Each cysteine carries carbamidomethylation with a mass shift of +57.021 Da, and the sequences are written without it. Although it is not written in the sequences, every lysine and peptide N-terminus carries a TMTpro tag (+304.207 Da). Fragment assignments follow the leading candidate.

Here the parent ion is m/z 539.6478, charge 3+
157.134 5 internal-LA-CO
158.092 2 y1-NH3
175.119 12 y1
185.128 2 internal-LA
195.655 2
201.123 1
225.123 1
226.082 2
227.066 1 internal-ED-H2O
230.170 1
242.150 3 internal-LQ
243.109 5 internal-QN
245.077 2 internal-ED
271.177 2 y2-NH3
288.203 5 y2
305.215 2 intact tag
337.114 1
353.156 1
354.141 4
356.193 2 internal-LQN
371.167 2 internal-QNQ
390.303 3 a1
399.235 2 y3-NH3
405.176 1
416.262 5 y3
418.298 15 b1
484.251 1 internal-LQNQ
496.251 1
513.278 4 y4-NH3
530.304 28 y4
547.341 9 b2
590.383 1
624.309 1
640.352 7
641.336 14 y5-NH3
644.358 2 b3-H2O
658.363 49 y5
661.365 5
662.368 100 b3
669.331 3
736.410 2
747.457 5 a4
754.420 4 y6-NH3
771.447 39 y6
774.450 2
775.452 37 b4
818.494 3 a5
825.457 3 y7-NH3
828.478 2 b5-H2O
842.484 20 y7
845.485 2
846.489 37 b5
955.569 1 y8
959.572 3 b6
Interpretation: IEDLALQNQIR - 99%
PTMs: only the fixed ones | Molecular formula: C64[13C]7H122N18[15N]2O22 | Precursor error: -0.1 ppm | Intensity explained: 92% | Bonds covered: 10 of 10 | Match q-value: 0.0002 | Source protein: Arf-GAP with GTPase, ANK repeat and PH domain-containing protein 3 (Agap3, A0A0G2K2D4) | Taxon: Rattus norvegicus | Observed mass: 1615.922 Da | Residues the ladder does not order: none

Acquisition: Source species: Rattus norvegicus. Experimental condition: material: hippocampus; time: young adult (8 weeks old at start); tmt mix: ethanol gavage and water gavage rats; fraction: 23. Cleavage enzyme: trypsin. The instrument used was Q Exactive HF.